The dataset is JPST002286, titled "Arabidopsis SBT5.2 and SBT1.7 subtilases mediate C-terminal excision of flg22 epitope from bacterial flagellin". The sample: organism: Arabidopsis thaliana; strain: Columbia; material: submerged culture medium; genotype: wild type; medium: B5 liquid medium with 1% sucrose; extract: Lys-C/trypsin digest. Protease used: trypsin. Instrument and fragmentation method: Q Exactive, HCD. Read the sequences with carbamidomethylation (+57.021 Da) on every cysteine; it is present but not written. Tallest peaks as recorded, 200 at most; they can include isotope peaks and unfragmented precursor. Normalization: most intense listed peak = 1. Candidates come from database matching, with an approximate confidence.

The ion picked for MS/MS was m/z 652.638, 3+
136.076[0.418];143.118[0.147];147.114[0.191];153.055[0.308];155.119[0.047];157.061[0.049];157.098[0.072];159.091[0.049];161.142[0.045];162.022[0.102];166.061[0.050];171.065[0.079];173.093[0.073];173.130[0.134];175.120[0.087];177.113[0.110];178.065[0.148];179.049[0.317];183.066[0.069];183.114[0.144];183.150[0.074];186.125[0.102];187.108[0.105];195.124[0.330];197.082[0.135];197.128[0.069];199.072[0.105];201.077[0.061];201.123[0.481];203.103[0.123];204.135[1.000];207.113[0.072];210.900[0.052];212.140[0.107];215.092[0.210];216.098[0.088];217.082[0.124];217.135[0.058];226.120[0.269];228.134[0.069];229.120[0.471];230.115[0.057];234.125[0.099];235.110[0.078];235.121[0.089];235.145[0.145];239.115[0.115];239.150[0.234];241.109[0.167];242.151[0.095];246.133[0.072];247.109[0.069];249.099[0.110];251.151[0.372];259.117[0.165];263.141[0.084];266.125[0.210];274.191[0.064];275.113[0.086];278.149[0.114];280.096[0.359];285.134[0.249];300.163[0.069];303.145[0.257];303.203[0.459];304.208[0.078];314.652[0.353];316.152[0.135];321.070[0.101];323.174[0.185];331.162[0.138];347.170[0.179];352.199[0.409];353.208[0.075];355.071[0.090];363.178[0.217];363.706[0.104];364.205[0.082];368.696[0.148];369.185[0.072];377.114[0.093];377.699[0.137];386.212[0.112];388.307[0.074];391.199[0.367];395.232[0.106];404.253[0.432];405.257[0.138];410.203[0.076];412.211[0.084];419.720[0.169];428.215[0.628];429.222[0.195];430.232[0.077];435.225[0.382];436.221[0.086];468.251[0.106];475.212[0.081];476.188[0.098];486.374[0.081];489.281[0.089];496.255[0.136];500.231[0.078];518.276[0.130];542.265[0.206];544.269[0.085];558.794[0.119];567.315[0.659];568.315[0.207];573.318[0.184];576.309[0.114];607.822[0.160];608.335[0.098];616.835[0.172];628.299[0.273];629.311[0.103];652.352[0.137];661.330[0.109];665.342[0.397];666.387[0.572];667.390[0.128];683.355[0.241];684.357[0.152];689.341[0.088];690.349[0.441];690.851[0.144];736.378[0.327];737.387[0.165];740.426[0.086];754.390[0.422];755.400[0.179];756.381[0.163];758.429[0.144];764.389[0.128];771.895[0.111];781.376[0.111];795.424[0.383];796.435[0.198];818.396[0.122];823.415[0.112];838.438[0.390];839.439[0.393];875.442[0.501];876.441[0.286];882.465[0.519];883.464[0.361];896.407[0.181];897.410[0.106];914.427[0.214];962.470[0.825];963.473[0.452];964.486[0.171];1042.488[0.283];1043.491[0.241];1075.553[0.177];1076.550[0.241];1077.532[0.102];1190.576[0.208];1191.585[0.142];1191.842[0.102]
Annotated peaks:
mz,ion
147.114,y1+ +K
204.135,y2+ +G
303.203,y3+ +V
404.253,y4+ +T
567.315,y5+ +Y
666.387,y6+ +V
795.424,y7+ +E
882.465,y8+ +S
1042.488,y9+ +C
251.151,b2+ +IH
352.199,b3+ +T
683.355,b6+ +PSF
754.390,b7+ +A
377.699,b7++
914.427,b8+ +C
186.125,y2-H2O+
187.108,y2-NH3+
518.276,b5-H2O+
665.342,b6-H2O+
736.378,b7-H2O+
368.696,b7-H2O++
896.407,b8-H2O+
316.152,internal SEV
377.114,internal CSE
136.076,imm Y
304.208,y3+ isotope
405.257,y4+ isotope
568.315,y5+ isotope
667.390,y6+ isotope
684.357,b6+ isotope
737.387,b7-H2O+ isotope
755.400,b7+ isotope
796.435,y7+ isotope
883.464,y8+ isotope
897.410,b8-H2O+ isotope
1043.491,y9+ isotope
Candidates: {"IHTPSFACCSEVYTVGK": "firm, 99%"}
PTMs: only the fixed ones; Explained intensity: 34%; Backbone bonds with an ion: 13 of 16; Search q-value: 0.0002; Neutral mass: 1954.892 Da; Order taken from the database: I1-H2, P4-F6